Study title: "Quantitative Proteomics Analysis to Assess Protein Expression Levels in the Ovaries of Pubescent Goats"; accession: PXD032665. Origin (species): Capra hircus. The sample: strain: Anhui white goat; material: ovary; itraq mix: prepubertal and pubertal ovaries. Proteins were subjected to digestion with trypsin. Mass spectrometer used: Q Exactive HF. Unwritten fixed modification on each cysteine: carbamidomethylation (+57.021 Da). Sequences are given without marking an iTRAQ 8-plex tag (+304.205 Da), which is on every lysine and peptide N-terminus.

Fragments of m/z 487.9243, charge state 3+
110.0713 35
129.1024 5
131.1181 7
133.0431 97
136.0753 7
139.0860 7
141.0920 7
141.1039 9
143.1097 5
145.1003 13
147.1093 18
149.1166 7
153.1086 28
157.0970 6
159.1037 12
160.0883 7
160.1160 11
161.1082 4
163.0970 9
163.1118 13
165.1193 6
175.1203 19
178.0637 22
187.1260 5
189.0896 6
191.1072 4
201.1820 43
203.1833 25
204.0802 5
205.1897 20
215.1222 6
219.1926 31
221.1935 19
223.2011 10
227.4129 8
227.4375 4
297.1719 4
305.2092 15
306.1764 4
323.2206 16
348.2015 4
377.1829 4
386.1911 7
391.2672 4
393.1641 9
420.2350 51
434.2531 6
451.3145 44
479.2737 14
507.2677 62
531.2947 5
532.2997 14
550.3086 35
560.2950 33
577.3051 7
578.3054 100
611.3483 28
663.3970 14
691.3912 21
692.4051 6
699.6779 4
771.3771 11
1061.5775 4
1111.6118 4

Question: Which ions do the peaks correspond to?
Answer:
y1 451.3145
y2 611.3483
y2^2 306.1764
y3 771.3771
y3^2 386.1911
b1 420.2350
b2 507.2677
b3 578.3054
b4 691.3912
b3-H2O 560.2950
a2 479.2737
a3 550.3086
a4 663.3970
imm C(cam) 133.0431
whole tag 305.2092

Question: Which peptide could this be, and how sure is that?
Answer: DSALCCK
ID confidence: 99%
Also possible: none found